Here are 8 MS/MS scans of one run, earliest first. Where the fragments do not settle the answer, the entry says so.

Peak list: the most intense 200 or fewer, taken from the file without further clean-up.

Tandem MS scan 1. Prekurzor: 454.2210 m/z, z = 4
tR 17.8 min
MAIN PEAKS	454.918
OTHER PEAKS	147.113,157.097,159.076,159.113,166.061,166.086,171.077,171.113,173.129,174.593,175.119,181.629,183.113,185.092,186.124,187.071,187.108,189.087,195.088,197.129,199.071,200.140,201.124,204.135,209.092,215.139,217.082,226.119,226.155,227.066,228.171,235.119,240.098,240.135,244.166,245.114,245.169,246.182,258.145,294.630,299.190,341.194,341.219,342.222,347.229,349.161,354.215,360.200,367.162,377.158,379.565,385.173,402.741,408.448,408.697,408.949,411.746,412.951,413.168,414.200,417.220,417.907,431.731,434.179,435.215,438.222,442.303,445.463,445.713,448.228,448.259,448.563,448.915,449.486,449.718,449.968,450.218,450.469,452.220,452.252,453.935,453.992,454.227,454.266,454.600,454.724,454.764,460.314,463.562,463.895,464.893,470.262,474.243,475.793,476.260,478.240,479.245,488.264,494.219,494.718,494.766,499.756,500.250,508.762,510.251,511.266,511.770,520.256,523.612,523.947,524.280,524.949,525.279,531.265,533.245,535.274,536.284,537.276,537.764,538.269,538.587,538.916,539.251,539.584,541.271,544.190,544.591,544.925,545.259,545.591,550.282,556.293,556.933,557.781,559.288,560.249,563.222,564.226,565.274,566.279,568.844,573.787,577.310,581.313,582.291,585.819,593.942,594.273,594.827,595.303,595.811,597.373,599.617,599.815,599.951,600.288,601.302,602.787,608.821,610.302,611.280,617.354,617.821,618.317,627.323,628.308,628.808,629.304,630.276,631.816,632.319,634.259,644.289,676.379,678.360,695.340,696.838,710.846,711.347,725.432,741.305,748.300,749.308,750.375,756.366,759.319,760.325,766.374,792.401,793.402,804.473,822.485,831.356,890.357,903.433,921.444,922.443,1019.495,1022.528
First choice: QQHGEANKENIRQDF (0.99)
Mods: none
Calculated mass: 1812.8503 Da
Identified fragments: y_1 (166.086), b_2-NH3 (240.098), b_3-NH3 (377.158), b_4-NH3 (434.179), prec-H2O++++ (449.718), prec-NH3++++ (449.968), prec-NH3++++ isotope (450.218), prec-NH3++++ 2nd isotope (450.469), y_7-H2O++ (452.220), b_10-NH3++ (560.249), b_5-NH3 (563.222), b_5-NH3 isotope (564.226), y_4 (565.274), y_4 isotope (566.279), y_9-NH3++ (573.787), y_9++ (582.291), b_6-NH3 (634.259), y_5 (678.360), y_12++ (710.846), y_12++ isotope (711.347), b_7-NH3 (748.300), b_7-NH3 isotope (749.308), y_6 (792.401), y_6 isotope (793.402), y_7-H2O (903.433), y_7 (921.444), y_7 isotope (922.443)
Probably co-isolated: KSPSEDDMEPPK/3 at m/z 453.88, with y_1 (147.113), y_2 (244.166), y_3 (341.219), y_4 (470.262), y_5 (601.302), b_6 (644.289), b_7 (759.319), y_7 (831.356), b_8 (890.357)

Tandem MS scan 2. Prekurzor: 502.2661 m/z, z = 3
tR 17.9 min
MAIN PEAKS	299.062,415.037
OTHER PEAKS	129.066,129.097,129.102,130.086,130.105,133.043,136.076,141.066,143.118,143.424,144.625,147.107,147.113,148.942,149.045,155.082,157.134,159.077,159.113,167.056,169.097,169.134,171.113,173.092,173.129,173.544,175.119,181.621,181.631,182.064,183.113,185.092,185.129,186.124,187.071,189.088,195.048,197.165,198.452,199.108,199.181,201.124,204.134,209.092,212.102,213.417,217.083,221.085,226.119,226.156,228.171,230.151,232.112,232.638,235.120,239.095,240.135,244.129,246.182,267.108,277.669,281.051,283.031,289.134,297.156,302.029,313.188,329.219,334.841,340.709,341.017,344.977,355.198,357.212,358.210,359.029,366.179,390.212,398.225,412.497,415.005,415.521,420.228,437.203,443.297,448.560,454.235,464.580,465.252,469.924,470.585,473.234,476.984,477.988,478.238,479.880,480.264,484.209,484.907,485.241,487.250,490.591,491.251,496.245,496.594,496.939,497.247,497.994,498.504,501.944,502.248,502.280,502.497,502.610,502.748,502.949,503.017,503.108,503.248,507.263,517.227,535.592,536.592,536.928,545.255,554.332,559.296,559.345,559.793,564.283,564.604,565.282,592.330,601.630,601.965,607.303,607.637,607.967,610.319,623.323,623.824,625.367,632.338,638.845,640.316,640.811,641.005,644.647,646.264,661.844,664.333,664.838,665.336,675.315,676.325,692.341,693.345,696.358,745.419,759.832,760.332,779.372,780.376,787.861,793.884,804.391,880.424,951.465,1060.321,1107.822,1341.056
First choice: KSLPQATSQGSC(cam)LK (0.90)
Mods: carbamidomethylation on C12
Calculated mass: 1503.7715 Da
Identified fragments: y_1-H2O (129.102), y_1-NH3 (130.086), y_1-H2O isotope (130.105), imm C(cam) (133.043), y_1 (147.113), b_2-NH3 (199.108), b_5++ (277.669), b_6++ (313.188), b_3 (329.219), b_7-NH3++ (355.198), b_8-H2O++ (398.225), y_3 (420.228), b_10-NH3++ (491.251), prec-NH3+++ (496.594), y_4 (507.263), b_5 (554.332), y_5 (564.283), y_5 isotope (565.282), b_6 (625.367), y_6-NH3 (675.315), y_6 (692.341), y_6 isotope (693.345), y_7 (779.372), y_7 isotope (780.376), y_8 (880.424), y_9 (951.465)

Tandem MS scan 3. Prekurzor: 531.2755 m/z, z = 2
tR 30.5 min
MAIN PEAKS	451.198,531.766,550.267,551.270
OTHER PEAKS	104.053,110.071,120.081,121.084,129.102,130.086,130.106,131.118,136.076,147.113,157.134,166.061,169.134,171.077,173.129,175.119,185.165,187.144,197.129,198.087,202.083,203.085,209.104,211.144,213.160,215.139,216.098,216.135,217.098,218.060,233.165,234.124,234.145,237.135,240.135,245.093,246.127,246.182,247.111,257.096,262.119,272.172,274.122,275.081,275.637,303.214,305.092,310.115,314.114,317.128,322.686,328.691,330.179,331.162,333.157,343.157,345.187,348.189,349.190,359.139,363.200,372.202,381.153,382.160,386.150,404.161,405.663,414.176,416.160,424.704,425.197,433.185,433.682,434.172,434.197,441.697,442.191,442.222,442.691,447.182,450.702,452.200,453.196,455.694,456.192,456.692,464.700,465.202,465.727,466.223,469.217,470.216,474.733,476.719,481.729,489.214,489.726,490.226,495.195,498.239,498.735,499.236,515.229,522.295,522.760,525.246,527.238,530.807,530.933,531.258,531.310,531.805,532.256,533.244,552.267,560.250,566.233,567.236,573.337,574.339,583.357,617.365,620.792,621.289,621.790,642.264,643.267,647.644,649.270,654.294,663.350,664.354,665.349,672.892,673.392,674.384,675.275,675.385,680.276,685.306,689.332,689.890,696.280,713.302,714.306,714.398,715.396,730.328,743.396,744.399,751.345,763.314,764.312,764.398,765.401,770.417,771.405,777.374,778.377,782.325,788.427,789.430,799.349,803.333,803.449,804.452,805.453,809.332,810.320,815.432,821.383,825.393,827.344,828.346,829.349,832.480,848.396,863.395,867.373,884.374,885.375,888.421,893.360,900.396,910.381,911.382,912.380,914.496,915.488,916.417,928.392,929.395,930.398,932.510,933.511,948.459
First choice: LC(cam)NTPLTSR (0.90)
Mods: carbamidomethylation on C2
Calculated mass: 1060.5335 Da
Organism: Cricetulus griseus
Identified fragments: y_1 (175.119), a_2 (246.127), b_2 (274.122), y_6-H2O++ (328.691), y_3-H2O (345.187), y_3 (363.200), y_8-H2O++ (465.727), y_8-NH3++ (466.223), y_8++ (474.733), b_4 (489.214), prec-NH3++ (522.760), y_5 (573.337), y_5 isotope (574.339), y_6 (674.384), y_6 isotope (675.385), y_7-H2O (770.417), y_7-NH3 (771.405), y_7 (788.427), y_7 isotope (789.430), y_8 (948.459)

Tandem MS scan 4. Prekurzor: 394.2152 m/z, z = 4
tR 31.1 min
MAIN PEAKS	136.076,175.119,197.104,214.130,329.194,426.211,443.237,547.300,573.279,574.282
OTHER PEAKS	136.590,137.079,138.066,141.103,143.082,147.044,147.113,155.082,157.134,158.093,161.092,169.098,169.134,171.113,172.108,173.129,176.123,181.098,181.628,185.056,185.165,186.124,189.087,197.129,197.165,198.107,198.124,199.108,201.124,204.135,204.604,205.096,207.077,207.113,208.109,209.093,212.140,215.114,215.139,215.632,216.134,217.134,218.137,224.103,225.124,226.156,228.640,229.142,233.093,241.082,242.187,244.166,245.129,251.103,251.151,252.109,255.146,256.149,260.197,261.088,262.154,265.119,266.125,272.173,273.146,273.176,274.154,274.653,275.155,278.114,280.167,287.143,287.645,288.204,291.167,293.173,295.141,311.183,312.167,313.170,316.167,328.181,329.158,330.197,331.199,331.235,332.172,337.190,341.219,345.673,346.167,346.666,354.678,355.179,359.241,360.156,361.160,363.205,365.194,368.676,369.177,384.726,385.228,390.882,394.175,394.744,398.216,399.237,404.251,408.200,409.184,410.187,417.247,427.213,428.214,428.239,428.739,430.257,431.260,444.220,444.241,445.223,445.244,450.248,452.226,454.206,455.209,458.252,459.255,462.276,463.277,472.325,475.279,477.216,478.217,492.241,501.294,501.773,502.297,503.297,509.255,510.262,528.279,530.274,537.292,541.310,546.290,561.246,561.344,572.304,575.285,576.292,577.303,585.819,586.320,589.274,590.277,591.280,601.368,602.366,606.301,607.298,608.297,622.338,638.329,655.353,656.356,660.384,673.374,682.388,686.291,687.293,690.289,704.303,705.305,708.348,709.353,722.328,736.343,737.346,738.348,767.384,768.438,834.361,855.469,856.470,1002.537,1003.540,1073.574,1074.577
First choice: STSKPAFSINHLSGK (0.90)
Mods: none
Calculated mass: 1572.8260 Da
Identified fragments: y_1 (147.113), a_2 (161.092), y_2-H2O (186.124), b_2 (189.087), y_2 (204.135), y_5-H2O++ (262.154), y_3 (291.167), y_6++ (328.181), y_7++ (384.726), y_7++ isotope (385.228), y_11+++ (390.882), y_4 (404.251), y_8++ (428.239), y_8++ isotope (428.739), y_9++ (501.773), y_10++ (537.292), y_5 (541.310), b_6 (572.304), y_11-NH3++ (577.303), y_11++ (585.819), y_11++ isotope (586.320), y_6-NH3 (638.329), y_6 (655.353), y_6 isotope (656.356), y_7 (768.438), y_8 (855.469), y_8 isotope (856.470), y_9 (1002.537), y_9 isotope (1003.540), y_10 (1073.574), y_10 isotope (1074.577)
Probably co-isolated: GRPFDYNGPR/3 at m/z 393.53, with y_1 (175.119), b_2 (214.130), y_2 (272.173), b_3 (311.183), y_3 (329.194), y_4 (443.237), b_4 (458.252), b_5 (573.279), y_5 (606.301), b_6 (736.343)

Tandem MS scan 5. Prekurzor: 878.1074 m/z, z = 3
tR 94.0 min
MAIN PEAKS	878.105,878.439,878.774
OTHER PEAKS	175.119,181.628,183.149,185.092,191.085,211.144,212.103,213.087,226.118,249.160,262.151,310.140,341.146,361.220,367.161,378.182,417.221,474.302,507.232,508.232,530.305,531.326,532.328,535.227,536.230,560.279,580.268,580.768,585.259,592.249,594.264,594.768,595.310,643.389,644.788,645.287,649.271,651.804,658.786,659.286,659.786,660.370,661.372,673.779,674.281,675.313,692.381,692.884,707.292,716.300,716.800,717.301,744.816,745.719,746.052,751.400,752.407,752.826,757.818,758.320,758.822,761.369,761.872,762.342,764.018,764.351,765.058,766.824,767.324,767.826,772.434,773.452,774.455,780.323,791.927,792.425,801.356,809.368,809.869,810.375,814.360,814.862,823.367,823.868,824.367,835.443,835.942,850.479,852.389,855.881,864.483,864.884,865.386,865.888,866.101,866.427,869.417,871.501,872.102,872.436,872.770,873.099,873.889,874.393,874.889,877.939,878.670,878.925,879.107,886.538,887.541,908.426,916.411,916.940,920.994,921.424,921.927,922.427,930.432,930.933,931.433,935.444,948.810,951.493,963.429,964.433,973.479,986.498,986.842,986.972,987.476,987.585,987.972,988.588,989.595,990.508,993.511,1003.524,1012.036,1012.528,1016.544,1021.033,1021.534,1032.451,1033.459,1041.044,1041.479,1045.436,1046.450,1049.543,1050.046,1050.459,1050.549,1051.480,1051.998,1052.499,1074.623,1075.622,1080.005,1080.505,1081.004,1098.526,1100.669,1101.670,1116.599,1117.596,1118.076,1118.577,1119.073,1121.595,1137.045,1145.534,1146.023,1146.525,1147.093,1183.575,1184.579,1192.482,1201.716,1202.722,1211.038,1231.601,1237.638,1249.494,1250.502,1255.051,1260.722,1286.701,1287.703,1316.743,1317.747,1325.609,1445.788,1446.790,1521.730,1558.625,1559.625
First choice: (pyro)-QGATGHGGGSGLSHEDTLTLLEGLVSR (0.99)
Mods: cyclisation to pyroglutamate on the N-terminus
Calculated mass: 2631.2889 Da
Organism: Cricetulus griseus
Identified fragments: y_1 (175.119), a_3 (212.103), y_2 (262.151), b_4 (341.146), y_3 (361.220), y_4 (474.302), a_6 (507.232), a_6 isotope (508.232), y_5 (531.326), y_5 isotope (532.328), b_6 (535.227), b_6 isotope (536.230), b_14-H2O++ (585.259), b_7 (592.249), b_14++ (594.264), b_14++ isotope (594.768), b_8 (649.271), b_15++ (658.786), b_15++ isotope (659.286), b_15++ 2nd isotope (659.786), y_6 (660.370), y_6 isotope (661.372), b_16-H2O++ (707.292), b_16++ (716.300), b_16++ isotope (716.800), b_16++ 2nd isotope (717.301), b_17-H2O++ (757.818), b_17-H2O++ isotope (758.320), b_17-H2O++ 2nd isotope (758.822), b_17++ (766.824), b_17++ isotope (767.324), b_17++ 2nd isotope (767.826), y_7 (773.452), y_7 isotope (774.455), y_14++ (791.927), y_14++ isotope (792.425), b_18-H2O++ (814.360), b_18-H2O++ isotope (814.862), b_18++ (823.367), b_18++ isotope (823.868), b_18++ 2nd isotope (824.367), y_15++ (835.443), y_15++ isotope (835.942), b_19-H2O++ (864.884), b_19-H2O++ isotope (865.386), b_19-H2O++ 2nd isotope (865.888), prec-H2O+++ (872.102), prec-NH3+++ (872.436), prec-NH3+++ isotope (872.770), prec-NH3+++ 2nd isotope (873.099), b_19++ (873.889), b_19++ isotope (874.393), b_19++ 2nd isotope (874.889), prec+++ (878.105), prec+++ isotope (878.439), prec+++ 2nd isotope (878.774), prec+++ 3rd isotope (879.107), y_8 (886.538), y_8 isotope (887.541), b_20-H2O++ (921.424), b_20-H2O++ isotope (921.927), b_20-H2O++ 2nd isotope (922.427), b_20++ (930.432), b_20++ isotope (930.933), b_20++ 2nd isotope (931.433), b_12 (963.429), b_12 isotope (964.433), b_21++ (986.972), b_21++ isotope (987.476), y_9 (987.585), b_21++ 2nd isotope (987.972), y_9 isotope (988.588), y_9 2nd isotope (989.595), y_20-H2O++ (1012.036), y_20-NH3++ (1012.528), y_20++ (1021.033), y_20++ isotope (1021.534), b_13-H2O (1032.451), b_13-H2O isotope (1033.459), y_21++ (1049.543), y_21++ isotope (1050.046), b_13 (1050.459), y_21++ 2nd isotope (1050.549), b_23++ (1080.005), b_23++ isotope (1080.505), b_23++ 2nd isotope (1081.004), y_10 (1100.669), y_10 isotope (1101.670), y_22++ (1118.076), y_22++ isotope (1118.577), y_22++ 2nd isotope (1119.073), y_11 (1201.716), y_11 isotope (1202.722), y_12 (1316.743), y_12 isotope (1317.747), y_13 (1445.788), y_13 isotope (1446.790)

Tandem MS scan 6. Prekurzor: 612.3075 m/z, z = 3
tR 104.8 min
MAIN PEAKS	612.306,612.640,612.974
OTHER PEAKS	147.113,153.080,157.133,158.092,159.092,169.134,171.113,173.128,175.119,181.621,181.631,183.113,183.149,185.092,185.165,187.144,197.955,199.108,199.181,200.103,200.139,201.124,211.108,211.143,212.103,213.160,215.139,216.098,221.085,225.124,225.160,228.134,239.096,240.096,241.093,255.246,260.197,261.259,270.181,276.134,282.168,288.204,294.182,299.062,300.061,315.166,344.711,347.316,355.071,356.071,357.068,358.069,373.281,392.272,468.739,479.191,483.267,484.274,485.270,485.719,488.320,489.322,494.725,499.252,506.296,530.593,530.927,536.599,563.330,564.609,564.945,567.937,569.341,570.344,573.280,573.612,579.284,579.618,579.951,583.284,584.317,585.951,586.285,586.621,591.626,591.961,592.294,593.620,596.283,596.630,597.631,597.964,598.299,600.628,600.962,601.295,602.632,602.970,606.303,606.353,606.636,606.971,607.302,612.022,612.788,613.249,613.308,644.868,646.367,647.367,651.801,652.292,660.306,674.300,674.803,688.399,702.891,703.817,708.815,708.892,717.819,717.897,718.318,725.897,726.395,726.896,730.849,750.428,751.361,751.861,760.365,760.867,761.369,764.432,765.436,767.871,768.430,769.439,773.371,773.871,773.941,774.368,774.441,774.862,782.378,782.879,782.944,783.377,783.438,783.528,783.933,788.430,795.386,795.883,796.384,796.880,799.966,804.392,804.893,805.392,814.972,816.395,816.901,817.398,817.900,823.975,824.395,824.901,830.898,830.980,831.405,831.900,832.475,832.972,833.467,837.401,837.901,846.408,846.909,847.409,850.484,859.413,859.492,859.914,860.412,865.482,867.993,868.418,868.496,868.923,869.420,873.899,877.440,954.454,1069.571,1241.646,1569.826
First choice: LTLTSDESTLIEDGNAR (0.70)
Identified fragments: y_1-NH3 (158.092), y_1 (175.119), a_2 (187.144), b_2 (215.139), prec-H2O+++ (606.303), prec-NH3+++ (606.636), prec-NH3+++ isotope (606.971), prec-NH3+++ 2nd isotope (607.302), prec+++ (612.306), prec+++ isotope (612.640), prec+++ 2nd isotope (612.974), prec+++ 3rd isotope (613.308), y_12-NH3++ (651.801), y_12++ (660.306), y_13++ (703.817), b_7 (760.365), b_7 isotope (761.369), y_7 (774.368)

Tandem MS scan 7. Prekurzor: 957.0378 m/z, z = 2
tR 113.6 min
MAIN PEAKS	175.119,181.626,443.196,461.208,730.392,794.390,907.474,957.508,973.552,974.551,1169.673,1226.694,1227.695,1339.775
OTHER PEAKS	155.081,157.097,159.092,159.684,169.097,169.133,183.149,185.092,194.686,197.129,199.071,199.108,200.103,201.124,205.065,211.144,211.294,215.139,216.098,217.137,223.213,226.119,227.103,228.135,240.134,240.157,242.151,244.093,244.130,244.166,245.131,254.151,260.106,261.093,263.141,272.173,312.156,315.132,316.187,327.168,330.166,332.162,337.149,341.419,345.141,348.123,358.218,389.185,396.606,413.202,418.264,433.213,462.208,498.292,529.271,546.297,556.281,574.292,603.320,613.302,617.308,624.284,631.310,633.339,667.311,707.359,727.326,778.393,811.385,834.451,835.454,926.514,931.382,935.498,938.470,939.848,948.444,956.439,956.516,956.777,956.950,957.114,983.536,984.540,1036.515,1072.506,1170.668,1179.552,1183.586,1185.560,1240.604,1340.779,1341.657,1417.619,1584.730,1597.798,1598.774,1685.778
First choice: ISEMLLGPVPPGFAFLPK (0.90)
Mods: none
Calculated mass: 1912.0532 Da
Organism: Cricetulus griseus
Identified fragments: b_2 (201.124), y_2 (244.166), internal-GPV (254.151), b_3-H2O (312.156), b_3 (330.166), internal-SEM (348.123), internal-MLL (358.218), a_4 (433.213), b_4-H2O (443.196), b_4 (461.208), b_4 isotope (462.208), a_5 (546.297), b_5-H2O (556.281), b_5 (574.292), internal-PPGFAF (617.308), internal-PGFAFL (633.339), y_9 (973.552), y_9 isotope (974.551), y_11 (1169.673), y_11 isotope (1170.668), y_12 (1226.694), y_12 isotope (1227.695), y_13 (1339.775), y_13 isotope (1340.779)

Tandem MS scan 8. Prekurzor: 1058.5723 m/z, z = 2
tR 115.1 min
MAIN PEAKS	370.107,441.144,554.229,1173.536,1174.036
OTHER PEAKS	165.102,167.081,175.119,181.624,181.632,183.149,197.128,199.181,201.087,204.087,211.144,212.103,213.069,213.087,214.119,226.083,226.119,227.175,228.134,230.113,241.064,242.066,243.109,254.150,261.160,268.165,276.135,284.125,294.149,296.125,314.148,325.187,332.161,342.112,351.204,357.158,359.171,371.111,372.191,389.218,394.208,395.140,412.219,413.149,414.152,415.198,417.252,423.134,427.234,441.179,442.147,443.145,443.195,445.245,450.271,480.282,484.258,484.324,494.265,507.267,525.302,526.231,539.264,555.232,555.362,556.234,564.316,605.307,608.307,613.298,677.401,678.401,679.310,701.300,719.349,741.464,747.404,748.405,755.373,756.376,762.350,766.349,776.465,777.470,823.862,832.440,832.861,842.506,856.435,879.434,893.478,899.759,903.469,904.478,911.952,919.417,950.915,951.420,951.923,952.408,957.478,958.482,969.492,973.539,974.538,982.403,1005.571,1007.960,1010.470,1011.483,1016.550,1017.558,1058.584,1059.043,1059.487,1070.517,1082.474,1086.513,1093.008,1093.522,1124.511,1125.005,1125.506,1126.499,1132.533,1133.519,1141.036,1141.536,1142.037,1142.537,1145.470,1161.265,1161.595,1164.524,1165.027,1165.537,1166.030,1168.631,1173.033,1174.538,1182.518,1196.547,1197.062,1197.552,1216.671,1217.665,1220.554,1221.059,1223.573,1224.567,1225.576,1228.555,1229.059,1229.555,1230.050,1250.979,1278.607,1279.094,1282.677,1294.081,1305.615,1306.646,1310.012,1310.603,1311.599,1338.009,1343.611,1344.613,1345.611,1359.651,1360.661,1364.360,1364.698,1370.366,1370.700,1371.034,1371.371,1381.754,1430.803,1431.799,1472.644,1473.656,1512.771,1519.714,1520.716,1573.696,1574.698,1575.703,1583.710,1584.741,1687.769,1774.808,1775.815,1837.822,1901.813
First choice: LLAGDSETLSLLALNPFEGR (0.90)
Mods: none
Calculated mass: 2115.1212 Da
Organism: Cricetulus griseus
Identified fragments: y_1 (175.119), a_2 (199.181), b_2 (227.175), y_5 (605.307), y_6 (719.349), y_7 (832.440), y_8 (903.469), y_8 isotope (904.478), b_10-H2O (969.492), y_9 (1016.550), y_9 isotope (1017.558), y_11 (1216.671), y_11 isotope (1217.665), y_13 (1430.803), y_13 isotope (1431.799)
Probably co-isolated: NQAFIEMNTEEAANTMVNYYTSVAPVLR/3 at m/z 1059.51, with b_2 (243.109), b_3 (314.148), y_4 (484.324), y_5 (555.362), y_7 (741.464), y_8 (842.506), y_9 (1005.571), y_10 (1168.631), y_11 (1282.677), y_12 (1381.754)

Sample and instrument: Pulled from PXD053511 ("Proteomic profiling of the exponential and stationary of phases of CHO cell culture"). Sample origin: Cricetulus griseus. Experimental condition: strain: CHO-K1GS (non-antibody producing); material: cell pellet; medium: CD FortiCHO with 4 mM L-glutamine; treatment: cycloheximide before harvest; dose: 100 µg/ml for 5 min; time: 96 h (exponential phase). Digest: trypsin. The spectra come from Orbitrap Eclipse, and fragmentation was by HCD.